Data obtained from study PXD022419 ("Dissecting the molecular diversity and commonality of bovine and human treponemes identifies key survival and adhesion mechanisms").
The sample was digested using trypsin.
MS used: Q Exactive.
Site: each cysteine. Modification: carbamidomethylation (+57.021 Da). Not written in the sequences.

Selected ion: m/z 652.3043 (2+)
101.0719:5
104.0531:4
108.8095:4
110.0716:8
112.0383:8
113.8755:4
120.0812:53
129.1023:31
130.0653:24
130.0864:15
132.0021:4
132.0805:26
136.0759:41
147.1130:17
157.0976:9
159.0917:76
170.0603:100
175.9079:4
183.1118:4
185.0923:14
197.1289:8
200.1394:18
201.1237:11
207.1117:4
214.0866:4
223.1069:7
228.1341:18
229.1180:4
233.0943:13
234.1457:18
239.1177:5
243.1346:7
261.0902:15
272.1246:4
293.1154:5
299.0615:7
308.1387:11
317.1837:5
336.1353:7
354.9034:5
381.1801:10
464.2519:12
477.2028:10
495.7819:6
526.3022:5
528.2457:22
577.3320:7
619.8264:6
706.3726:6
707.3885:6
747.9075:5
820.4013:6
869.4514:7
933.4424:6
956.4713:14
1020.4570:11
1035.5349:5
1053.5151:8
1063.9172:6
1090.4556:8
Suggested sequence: WPSYEIFM[Oxidation]SK
Estimated probability: 0.99
Close rivals: -
Intensity explained: 44%; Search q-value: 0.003; Protein: Periplasmic binding protein (TPE_2610, S5ZQZ7)
Ions assigned: imm. W (159.0917); imm. F (120.0812); imm. Y (136.0759); y1-18 (129.1023); y4 (528.2457); y2 (234.1457); y1 (147.1130); y1-17 (130.0864); y8-64 (956.4713); y4-64 (464.2519); y8 (1020.4570); y3 (381.1801); y5-64 (577.3320); y6-64 (706.3726); y7 (933.4424); y3-64 (317.1837); imm. M (104.0531)